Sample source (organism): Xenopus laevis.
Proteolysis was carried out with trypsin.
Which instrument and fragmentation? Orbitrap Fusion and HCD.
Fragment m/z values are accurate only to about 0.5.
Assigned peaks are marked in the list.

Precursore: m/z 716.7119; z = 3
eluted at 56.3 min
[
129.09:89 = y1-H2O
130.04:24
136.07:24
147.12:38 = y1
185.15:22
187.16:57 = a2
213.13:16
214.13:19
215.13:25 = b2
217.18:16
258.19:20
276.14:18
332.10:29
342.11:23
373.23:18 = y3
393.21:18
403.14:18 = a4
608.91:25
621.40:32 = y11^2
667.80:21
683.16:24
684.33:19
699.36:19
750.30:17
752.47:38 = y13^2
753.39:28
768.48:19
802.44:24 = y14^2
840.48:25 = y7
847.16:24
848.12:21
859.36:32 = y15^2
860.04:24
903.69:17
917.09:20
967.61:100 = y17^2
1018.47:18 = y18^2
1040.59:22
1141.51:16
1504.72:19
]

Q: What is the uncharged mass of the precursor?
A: M = (m/z − 1.00728) × 3 = 2147.114 Da.

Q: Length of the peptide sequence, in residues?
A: Residues: 19.

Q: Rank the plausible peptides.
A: LTSEDVFDTDGKPRVDILK [firm, 99%]

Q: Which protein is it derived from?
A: Serine/threonine-protein phosphatase (ppp3cc.L, A0A8J0T126), residues 26 to 44 (not unique: other genes encoding it, 2).

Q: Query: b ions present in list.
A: b2.

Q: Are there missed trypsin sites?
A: The chain stayed uncut after R14, which makes 1.